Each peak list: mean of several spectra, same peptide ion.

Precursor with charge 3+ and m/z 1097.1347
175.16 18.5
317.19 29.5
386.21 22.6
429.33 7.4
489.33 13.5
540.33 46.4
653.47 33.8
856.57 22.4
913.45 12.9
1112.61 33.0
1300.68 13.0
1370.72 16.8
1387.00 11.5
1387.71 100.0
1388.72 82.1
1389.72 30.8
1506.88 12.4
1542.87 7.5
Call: DVYVEDAQHEINEM[Oxidation]DDEEQEMAIEHVR (confidence 0.50) or DVYVEDAQHEINEMDDEEQEM[Oxidation]AIEHVR (confidence 0.05)
Too few site-determining ions to place the modification firmly.
Marked peaks, assuming the first:
175.16 18.5 <y1>
317.19 29.5 <?>
386.21 22.6 <?>
429.33 7.4 <?>
489.33 13.5 <?>
540.33 46.4 <y4>
653.47 33.8 <y5>
856.57 22.4 <?>
913.45 12.9 <?>
1112.61 33.0 <y9>
1300.68 13.0 <?>
1370.72 16.8 <y11>
1387.00 11.5 <?>
1387.71 100.0 <?>
1388.72 82.1 <?>
1389.72 30.8 <?>
1506.88 12.4 <?>
1542.87 7.5 <b13>

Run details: Material from Zea mays was analysed. Fragmentation mode: HCD. Fragment masses are of low resolution, good to about 0.5 m/z.